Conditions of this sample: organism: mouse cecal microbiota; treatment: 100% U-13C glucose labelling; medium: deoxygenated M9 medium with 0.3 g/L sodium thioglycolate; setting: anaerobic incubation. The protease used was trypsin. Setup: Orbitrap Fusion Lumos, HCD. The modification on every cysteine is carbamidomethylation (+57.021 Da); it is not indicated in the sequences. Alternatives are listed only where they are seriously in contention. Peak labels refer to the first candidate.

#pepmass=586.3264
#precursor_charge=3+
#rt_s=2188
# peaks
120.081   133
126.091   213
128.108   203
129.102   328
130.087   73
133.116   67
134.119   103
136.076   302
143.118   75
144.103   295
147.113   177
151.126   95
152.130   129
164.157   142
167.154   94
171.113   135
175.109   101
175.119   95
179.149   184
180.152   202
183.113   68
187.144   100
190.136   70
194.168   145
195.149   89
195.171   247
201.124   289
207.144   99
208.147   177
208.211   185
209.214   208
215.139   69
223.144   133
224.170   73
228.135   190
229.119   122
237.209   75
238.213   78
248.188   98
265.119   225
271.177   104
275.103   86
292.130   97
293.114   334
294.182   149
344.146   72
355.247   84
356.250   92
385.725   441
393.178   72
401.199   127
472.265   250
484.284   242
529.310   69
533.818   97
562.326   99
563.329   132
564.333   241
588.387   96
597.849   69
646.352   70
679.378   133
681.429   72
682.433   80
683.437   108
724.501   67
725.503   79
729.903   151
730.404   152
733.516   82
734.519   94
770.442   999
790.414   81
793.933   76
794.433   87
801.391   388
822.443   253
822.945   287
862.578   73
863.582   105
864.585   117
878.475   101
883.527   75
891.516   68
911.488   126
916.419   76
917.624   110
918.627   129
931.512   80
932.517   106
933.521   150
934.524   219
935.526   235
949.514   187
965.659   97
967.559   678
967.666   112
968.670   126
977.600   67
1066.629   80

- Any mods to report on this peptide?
  Modifications to report: none.

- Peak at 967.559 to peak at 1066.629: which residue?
  The residue mass of valine (V) is 99.068, which matches the gap of 99.070.

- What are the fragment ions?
  175.119 y1 | 529.310 y4 | 967.559 y8 | 484.284 y8^2 | 1066.629 y9 | 533.818 y9^2 | 597.849 y10^2 | 679.378 y11^2 | 729.903 y12^2 | 793.933 y14^2 | 822.443 y15^2 | 171.113 b2 | 228.135 b3 | 790.414 b8 | 143.118 a2 | 136.076 Y immonium | 730.404 y12^2 M+1 | 794.433 y14^2 M+1 | 822.945 y15^2 M+1

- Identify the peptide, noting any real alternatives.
  1. IGGATYQVPIEVKPER (very strong)

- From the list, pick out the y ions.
  y1, y4, y8, y9, y10, y11, y12, y14 and y15.

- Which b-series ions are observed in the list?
  b2, b3 and b8.